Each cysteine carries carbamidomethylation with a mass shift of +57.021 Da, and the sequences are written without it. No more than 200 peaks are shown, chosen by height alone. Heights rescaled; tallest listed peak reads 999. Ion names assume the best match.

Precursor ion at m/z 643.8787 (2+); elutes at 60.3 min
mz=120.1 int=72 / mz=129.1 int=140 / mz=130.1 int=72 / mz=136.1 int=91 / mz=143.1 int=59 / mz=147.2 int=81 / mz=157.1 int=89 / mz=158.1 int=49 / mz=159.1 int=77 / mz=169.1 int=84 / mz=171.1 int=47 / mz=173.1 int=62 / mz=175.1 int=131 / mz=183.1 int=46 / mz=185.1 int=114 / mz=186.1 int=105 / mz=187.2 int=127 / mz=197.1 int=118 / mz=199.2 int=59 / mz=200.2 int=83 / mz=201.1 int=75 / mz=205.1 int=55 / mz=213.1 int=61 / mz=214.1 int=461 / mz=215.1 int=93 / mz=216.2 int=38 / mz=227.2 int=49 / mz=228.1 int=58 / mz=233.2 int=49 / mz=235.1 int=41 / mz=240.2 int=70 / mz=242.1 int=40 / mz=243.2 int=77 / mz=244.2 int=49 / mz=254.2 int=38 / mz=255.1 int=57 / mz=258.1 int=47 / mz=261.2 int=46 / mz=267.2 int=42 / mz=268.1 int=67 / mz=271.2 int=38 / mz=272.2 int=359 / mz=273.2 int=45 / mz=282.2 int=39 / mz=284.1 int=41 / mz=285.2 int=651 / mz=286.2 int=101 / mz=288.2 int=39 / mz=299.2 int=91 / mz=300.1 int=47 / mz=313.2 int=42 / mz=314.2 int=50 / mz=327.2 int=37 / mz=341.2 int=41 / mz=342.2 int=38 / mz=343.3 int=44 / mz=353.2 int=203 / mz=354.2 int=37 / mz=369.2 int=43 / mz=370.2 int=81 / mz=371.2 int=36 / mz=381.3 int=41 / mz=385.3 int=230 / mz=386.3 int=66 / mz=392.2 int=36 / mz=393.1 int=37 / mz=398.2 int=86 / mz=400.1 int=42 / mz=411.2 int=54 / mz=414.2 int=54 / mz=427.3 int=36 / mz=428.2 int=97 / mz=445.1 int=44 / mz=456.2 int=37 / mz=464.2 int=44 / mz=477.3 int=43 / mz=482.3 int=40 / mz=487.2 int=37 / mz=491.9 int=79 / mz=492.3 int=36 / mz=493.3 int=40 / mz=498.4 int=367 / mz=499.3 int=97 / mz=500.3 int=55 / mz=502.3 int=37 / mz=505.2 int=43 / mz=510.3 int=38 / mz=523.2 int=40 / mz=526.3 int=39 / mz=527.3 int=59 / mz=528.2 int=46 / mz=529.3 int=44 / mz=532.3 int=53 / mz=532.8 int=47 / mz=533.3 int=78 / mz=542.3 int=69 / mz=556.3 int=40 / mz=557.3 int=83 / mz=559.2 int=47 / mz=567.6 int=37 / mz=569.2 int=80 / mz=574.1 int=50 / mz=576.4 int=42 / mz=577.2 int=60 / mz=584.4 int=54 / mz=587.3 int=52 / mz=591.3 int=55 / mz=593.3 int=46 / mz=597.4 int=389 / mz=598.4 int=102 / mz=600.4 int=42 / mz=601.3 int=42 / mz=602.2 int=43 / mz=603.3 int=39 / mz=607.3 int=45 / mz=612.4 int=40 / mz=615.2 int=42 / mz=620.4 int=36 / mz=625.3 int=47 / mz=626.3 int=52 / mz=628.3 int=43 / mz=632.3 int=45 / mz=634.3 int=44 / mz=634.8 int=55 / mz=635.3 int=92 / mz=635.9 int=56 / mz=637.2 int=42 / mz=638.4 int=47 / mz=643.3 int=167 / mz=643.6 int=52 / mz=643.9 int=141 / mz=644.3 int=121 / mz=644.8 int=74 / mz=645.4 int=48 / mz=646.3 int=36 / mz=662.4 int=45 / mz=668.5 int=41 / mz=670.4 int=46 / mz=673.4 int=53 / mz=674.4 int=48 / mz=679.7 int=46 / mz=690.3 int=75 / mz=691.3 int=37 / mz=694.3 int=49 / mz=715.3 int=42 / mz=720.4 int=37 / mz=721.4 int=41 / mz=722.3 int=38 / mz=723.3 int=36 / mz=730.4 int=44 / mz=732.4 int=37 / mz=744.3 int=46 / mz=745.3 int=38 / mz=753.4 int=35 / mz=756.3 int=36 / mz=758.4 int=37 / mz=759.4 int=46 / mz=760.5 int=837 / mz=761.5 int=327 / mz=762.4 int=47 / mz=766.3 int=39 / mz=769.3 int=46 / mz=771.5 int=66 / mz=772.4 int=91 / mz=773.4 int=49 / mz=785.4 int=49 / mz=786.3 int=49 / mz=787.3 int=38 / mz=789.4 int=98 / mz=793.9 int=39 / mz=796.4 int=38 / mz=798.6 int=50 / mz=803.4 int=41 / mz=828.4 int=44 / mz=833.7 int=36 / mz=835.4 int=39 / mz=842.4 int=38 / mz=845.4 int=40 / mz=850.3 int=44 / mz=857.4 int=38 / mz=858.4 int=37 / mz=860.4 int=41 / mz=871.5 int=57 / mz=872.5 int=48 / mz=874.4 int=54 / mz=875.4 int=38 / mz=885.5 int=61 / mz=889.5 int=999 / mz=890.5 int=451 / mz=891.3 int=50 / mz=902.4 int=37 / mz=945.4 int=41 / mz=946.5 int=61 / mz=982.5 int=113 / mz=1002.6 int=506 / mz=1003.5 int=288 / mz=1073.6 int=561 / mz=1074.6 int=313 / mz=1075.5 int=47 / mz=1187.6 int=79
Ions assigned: y1 +R at 175.1 | y2 +P at 272.2 | y3 +I at 385.3 | y4 +L at 498.4 | y5 +V at 597.4 | y5(2+) at 299.2 | y6 +Y at 760.5 | y7 +E at 889.5 | y8 +L at 1002.6 | y9 +A at 1073.6 | y10 +N at 1187.6 | b2 +VN at 214.1 | b3 +A at 285.2 | b4 +L at 398.2 | b5 +E at 527.3 | b6 +Y at 690.3 | b7 +V at 789.4 | b8 +L at 902.4 | y1-18 at 157.1 | y7-18 at 871.5 | b2-17 at 197.1 | b3-18 at 267.2 | b3-17 at 268.1 | b5-17 at 510.3 | b6-17 at 673.4 | b7-17 at 772.4 | b8-17 at 885.5 | a4 at 370.2 | immonium Y at 136.1 | y3 isotope at 386.3 | y4 isotope at 499.3 | y5 isotope at 598.4 | b6 isotope at 691.3 | y6 isotope at 761.5 | b7-17 isotope at 773.4 | y7 isotope at 890.5 | y8 isotope at 1003.5 | y9 isotope at 1074.6
Top candidate: VNALEYVLIPR
Chance of being right: 0.99
Calculated mass: 1285.7394 Da; Precursor mass error: +2.7 ppm; Explained intensity: 49%; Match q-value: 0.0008; Residues the ladder does not order: none

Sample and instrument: The digest was prepared with trypsin. Spectra from Orbitrap Fusion. Fragment masses are of low resolution, good to about 0.5 m/z.